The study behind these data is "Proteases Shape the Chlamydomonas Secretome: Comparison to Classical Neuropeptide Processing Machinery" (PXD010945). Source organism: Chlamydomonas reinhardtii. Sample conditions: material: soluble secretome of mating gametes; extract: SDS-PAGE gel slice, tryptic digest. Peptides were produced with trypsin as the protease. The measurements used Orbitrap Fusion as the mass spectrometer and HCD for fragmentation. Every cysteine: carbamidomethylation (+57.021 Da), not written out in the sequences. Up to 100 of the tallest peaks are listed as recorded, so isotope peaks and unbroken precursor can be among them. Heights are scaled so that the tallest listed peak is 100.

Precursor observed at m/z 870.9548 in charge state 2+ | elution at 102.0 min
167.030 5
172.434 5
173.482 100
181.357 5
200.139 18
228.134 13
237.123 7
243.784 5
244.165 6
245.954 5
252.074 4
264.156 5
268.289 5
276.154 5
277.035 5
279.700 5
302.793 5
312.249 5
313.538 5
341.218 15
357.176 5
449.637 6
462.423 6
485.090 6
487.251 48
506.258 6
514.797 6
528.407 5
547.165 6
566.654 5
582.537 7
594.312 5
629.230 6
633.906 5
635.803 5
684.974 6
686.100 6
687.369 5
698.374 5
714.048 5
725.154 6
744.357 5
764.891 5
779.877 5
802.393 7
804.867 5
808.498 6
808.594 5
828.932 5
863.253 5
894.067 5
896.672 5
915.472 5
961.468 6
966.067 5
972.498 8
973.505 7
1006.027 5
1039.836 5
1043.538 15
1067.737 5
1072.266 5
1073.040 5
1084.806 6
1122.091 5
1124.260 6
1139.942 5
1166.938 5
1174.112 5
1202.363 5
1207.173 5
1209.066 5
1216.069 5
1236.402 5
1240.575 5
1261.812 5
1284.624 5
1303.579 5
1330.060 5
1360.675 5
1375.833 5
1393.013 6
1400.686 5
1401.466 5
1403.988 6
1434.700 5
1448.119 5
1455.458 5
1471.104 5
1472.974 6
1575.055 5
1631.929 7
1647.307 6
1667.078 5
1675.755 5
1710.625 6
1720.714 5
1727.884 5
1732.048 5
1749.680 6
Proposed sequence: NLIEEVAGIDTVPNEK
How sure: 0.99
Theoretical neutral mass: 1739.8941 Da; Precursor error: +0.5 ppm; Intensity explained: 23%; Measured neutral mass: 1739.895 Da
Annotated peaks: a2+ (200.139), b2+ (228.134), y2+ (276.154), b3+ (341.218), int(EVAG) (357.176), y4+ (487.251), y6+ (687.369), b6+ (698.374), y7+ (802.393), y8+ (915.472), y9+ (972.498), y9+ iso1 (973.505), y10+ (1043.538), y13+ (1400.686)